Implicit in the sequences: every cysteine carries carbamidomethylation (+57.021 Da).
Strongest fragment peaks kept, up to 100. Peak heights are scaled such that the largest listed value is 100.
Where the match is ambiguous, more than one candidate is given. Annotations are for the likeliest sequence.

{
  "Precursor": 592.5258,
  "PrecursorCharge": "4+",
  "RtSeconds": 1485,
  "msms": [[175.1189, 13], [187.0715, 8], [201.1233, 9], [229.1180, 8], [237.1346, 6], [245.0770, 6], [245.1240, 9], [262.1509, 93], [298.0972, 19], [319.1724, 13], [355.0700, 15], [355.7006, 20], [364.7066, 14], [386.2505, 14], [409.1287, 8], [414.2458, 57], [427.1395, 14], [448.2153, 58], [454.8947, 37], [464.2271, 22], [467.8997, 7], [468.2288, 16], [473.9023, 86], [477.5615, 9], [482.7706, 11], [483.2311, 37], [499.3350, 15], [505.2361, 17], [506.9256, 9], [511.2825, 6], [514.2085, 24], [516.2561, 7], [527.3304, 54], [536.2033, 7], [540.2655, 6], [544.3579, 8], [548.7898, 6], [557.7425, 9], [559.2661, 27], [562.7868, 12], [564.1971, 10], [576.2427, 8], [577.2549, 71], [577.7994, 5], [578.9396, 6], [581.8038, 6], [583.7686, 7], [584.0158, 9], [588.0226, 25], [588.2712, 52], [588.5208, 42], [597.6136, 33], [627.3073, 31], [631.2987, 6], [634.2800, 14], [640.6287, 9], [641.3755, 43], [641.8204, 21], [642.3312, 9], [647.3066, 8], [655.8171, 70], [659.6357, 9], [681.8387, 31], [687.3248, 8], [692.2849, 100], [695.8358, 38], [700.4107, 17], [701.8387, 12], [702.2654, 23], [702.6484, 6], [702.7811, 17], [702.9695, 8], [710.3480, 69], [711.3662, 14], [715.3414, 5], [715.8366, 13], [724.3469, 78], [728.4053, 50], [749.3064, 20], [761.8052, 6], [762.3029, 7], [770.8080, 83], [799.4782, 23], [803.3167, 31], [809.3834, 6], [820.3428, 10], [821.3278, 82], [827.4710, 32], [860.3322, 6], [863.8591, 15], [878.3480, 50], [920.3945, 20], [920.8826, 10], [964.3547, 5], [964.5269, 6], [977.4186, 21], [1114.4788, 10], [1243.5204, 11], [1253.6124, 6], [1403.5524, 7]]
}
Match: unassigned

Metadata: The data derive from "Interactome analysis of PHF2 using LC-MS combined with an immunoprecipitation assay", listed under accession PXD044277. The sample analysed here came from Homo sapiens. Recorded for this sample: strain: HepG2; material: cells; genotype: overexpression of Flag/SBP-tagged PHF2; extract: streptavidin affinity pull-down; treatment: bait: Flag/SBP-PHF2. The protease used was trypsin. Acquired on Q Exactive with HCD.